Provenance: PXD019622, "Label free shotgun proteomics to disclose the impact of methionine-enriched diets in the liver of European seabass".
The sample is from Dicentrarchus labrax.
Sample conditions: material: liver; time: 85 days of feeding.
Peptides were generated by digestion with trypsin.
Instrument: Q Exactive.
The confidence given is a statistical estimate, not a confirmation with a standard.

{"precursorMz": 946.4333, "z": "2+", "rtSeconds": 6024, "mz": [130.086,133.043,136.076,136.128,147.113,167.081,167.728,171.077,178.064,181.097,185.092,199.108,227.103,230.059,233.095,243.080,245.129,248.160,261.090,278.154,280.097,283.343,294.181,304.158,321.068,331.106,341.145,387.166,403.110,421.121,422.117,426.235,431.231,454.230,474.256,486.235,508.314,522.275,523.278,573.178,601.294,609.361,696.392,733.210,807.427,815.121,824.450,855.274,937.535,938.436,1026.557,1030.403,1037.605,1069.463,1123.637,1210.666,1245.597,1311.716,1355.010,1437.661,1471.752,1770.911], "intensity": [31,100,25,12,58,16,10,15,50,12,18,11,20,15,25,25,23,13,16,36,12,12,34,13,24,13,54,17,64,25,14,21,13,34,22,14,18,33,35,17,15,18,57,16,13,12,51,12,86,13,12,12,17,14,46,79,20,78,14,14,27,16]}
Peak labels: {"y1-NH3": 130.086, "imm C(cam)": 133.043, "y1": 147.113, "a2": 233.095, "b2-H2O": 243.080, "b2": 261.090, "y2": 294.181, "int. C(cam)C(cam)": 321.068, "b3-H2O": 403.110, "b3": 421.121, "int. C(cam)C(cam)T": 422.117, "y4": 508.314, "y5": 609.361, "y6": 696.392, "y7-NH3": 807.427, "y7": 824.450, "y8": 937.535, "y10": 1123.637, "y11": 1210.666, "y12": 1311.716, "y13": 1471.752}
Hits:
* EMC(cam)C(cam)TSSVLQSTTLFK | high
Modifications: carbamidomethylation on C3 and carbamidomethylation on C4; Molecular formula: C78H130N20O28S3; Matched intensity: 54%; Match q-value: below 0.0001; Source protein: Aspartyl aminopeptidase (dnpep, A0A8C4I9X2); Species: Dicentrarchus labrax; Measured neutral mass: 1890.852 Da; Residues the ladder does not order: E1-M2, S7-V8, T13-L14